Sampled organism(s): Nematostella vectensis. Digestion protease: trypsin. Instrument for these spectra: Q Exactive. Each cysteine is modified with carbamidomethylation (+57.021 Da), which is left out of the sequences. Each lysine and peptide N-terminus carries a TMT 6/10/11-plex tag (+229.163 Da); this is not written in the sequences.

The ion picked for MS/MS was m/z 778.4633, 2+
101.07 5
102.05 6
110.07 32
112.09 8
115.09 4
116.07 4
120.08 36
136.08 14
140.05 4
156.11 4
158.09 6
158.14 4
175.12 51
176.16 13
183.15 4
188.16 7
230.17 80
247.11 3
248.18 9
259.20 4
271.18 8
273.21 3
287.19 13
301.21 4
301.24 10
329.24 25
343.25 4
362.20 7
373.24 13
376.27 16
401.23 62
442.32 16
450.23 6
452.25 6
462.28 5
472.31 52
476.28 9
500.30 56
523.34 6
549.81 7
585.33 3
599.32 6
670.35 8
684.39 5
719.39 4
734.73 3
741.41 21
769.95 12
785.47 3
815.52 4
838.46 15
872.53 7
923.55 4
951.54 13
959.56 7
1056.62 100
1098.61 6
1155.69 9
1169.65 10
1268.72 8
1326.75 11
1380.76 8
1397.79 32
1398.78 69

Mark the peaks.
112.09 → immonium R-NH3
120.08 → immonium F
158.09 → y1-NH3
175.12 → y1
230.17 → cleaved tag
259.20 → a1
271.18 → y2-NH3
287.19 → b1
373.24 → a2
401.23 → b2
452.25 → internal PSGPL
472.31 → a3
500.30 → b3
599.32 → internal PSGPLF
684.39 → b5
741.41 → b6
769.95 → parent-NH3²⁺
815.52 → y7
838.46 → b7
872.53 → y8
923.55 → a8
951.54 → b8
959.56 → y9
1056.62 → y10
1098.61 → b9
1155.69 → y11
1169.65 → b10
1268.72 → b11

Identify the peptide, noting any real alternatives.
GNVPSGPLFAVLR, near certain, 99%

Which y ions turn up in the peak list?
y1, y7, y8, y9, y10 and y11.

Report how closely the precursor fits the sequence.
With a calculated m/z of 778.4615, the error comes to +2.3 ppm.

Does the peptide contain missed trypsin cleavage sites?
None were missed.

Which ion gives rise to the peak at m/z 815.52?
m/z 815.52 is assigned as y7, that is, the last 7 residues (PLFAVLR), charge 1+.